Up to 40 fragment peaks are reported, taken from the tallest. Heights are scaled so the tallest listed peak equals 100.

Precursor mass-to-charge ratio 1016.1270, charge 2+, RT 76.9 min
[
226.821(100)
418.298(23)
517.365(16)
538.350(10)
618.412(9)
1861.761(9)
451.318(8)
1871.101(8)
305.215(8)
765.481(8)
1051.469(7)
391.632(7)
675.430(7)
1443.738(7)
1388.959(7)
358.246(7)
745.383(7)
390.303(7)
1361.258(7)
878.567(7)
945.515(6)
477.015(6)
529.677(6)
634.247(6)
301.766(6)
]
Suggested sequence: (tmtpro)-IVTGPQGPVLNLSK(tmtpro) [confident]
Chemical formula: C80[13C]14H161N19[15N]4O25
Calculated mass: 2030.2385 Da
Precursor mass error: +0.5 ppm
Bonds covered: 8 of 13
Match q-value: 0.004
Source protein: Probable chemoreceptor glutamine deamidase CheD (cheB, Q6MQ99)
Protein positions: 410-423
Organism: Bdellovibrio bacteriovorus
Precursor neutral mass: 2030.239 Da
Order taken from the database: P5-V9, N11-L12
Identified fragments:
tag ion 305.215
a1+ 390.303
b1+ 418.298
y1+ 451.318
b2+ 517.365
y2+ 538.350
b3+ 618.412
b4+ 675.430
y4+ 765.481
y5+ 878.567

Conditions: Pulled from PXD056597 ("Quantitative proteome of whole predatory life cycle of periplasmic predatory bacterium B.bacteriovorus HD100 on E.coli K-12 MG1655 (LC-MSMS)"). Sample origin: Bdellovibrio bacteriovorus HD100. Sample details: strain: HD100 and K-12 MG1655; material: cell pellet; genotype: wild type; medium: Ca/HEPES buffer. Proteolysis was carried out with trypsin. The measurements were made on Orbitrap Fusion Lumos.